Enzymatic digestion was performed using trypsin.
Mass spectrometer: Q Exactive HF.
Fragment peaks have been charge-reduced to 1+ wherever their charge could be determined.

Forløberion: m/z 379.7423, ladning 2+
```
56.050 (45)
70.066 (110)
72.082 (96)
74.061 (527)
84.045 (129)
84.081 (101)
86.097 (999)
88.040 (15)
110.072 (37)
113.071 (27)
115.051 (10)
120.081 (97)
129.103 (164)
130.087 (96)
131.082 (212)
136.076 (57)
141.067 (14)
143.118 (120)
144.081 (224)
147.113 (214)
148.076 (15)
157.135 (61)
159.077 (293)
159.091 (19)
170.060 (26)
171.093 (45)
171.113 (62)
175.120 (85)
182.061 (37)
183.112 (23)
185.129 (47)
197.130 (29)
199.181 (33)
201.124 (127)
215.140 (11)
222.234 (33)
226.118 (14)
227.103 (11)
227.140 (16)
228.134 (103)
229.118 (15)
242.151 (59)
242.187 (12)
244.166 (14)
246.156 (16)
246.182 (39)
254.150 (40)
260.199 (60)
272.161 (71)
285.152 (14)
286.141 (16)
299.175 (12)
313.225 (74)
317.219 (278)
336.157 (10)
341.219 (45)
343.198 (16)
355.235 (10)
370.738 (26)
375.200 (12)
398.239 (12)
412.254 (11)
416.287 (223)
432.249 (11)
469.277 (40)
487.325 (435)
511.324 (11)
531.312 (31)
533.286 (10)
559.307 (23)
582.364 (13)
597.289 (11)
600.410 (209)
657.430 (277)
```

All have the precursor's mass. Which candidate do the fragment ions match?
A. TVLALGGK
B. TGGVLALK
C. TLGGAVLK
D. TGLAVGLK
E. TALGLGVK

D
Matched fragment ions of the b and y series: 3 for A, 5 for B, 7 for C, 11 for D and 5 for E.

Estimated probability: 99%
Annotation:
72.08	imm. V
74.06	a1
84.08	imm. K-NH3
86.10	imm. L/I
129.10	y1-H2O
130.09	y1-NH3
131.08	a2
141.07	b2-H2O
143.12	internal GL-CO
147.11	y1
157.14	internal LA-CO
159.08	b2
171.11	internal GL
185.13	internal LA
228.13	internal AVG
242.15	internal GLA
242.19	y2-H2O
244.17	y5++
254.15	b3-H2O
260.20	y2
272.16	b3
317.22	y3
341.22	internal GLAV
343.20	b4
370.74	parent-H2O++
416.29	y4
487.33	y5
600.41	y6
657.43	y7